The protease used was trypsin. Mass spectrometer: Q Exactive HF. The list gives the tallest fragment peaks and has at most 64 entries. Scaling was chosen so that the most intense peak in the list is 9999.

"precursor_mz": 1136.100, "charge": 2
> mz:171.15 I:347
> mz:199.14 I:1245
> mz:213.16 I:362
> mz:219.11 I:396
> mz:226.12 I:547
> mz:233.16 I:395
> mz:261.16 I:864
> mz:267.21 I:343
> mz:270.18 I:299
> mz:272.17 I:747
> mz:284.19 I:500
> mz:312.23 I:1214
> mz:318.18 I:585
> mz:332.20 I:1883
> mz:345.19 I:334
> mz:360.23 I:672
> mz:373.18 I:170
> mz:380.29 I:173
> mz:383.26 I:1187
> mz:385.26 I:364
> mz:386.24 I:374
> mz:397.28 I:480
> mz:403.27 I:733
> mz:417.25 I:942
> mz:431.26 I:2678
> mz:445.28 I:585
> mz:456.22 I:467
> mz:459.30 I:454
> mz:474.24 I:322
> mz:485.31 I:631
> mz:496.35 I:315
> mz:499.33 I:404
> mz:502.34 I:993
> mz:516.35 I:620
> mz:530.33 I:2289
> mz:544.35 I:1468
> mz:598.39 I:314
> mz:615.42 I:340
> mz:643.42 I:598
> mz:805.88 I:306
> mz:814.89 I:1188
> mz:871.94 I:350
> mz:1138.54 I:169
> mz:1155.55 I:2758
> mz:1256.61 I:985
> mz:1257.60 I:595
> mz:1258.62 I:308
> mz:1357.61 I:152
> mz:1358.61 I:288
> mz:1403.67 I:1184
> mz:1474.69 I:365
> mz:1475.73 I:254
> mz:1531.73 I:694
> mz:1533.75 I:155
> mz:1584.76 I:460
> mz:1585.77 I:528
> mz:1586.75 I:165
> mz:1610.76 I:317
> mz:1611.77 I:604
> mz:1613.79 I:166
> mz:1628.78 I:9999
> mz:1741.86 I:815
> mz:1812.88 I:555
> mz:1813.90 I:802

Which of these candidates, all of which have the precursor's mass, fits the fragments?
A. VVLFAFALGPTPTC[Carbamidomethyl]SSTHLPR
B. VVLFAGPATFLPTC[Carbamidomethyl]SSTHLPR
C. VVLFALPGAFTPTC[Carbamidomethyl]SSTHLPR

C, VVLFALPGAFTPTC[Carbamidomethyl]SSTHLPR.

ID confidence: 99%
Marked peaks:
a(2)+	171.15
b(2)+	199.14
int. VL	213.16
int. FA	219.11
int. PGA	226.12
int. LF-CO	233.16
int. LF	261.16
y(2)+	272.17
b(3)+	312.23
int. LFA	332.20
int. VLF	360.23
int. PGAF	373.18
y(3)+	385.26
int. VLFA	431.26
b(4)+	459.30
int. PGAFT	474.24
a(5)+	502.34
b(5)+	530.33
a(6)+	615.42
b(6)+	643.42
y(15)-H2O++	805.88
y(15)++	814.89
y(10)-NH3+	1138.54
y(10)+	1155.55
y(11)+	1256.61
y(12)+	1403.67
y(14)+	1531.73
y(15)-H2O+	1610.76
y(15)-H2O+ isotope	1611.77
y(15)+	1628.78
y(16)+	1741.86